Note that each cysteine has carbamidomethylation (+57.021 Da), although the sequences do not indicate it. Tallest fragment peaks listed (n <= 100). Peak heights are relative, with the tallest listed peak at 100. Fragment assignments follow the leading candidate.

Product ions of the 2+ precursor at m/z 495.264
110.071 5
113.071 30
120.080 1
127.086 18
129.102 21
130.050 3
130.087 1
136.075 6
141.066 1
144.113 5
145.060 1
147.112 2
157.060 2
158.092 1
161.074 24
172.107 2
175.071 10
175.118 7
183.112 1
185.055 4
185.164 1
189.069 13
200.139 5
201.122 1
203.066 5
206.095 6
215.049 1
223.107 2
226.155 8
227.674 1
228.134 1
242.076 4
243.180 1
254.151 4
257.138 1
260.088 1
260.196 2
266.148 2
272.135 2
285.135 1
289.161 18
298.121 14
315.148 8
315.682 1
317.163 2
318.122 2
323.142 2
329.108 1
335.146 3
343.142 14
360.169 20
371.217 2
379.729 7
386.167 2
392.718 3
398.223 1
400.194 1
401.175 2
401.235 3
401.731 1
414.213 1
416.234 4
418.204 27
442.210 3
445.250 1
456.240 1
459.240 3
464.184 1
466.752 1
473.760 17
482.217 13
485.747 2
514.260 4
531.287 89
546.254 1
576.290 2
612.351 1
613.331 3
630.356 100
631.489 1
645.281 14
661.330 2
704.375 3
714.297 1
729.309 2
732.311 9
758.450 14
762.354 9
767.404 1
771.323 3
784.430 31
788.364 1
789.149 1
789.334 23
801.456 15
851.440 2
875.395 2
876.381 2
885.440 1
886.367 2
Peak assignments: [(175.12, "y1"), (289.16, "y2"), (418.20, "y3"), (531.29, "y4"), (266.15, "y4++"), (630.36, "y5"), (315.68, "y5++"), (801.46, "y6"), (401.24, "y6++"), (466.75, "y7++"), (189.07, "b2"), (360.17, "b3"), (459.24, "b4"), (158.09, "y1-NH3"), (272.14, "y2-NH3"), (400.19, "y3-H2O"), (401.18, "y3-NH3"), (514.26, "y4-NH3"), (612.35, "y5-H2O"), (613.33, "y5-NH3"), (784.43, "y6-NH3"), (392.72, "y6-NH3++"), (343.14, "b3-NH3"), (442.21, "b4-NH3"), (161.07, "a2")]
Likeliest peptide: GMK[Carbamyl]VIENR [0.85]
PTMs: carbamylation on K3 | Elemental formula: C40H72N14O13S | Monoisotopic mass: 988.5124 Da | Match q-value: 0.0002 | Measured neutral mass: 988.513 Da | Residues whose order the peaks leave open: none

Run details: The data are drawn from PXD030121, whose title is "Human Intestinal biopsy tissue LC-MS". The sample derives from Homo sapiens. Conditions of this sample: material: colon biopsy tissue; clinical group: severe ulcerative colitis; treatment: none (no infliximab history). Digestion enzyme: trypsin. The instrument in this experiment was Orbitrap Exploris 480; ions were fragmented by HCD.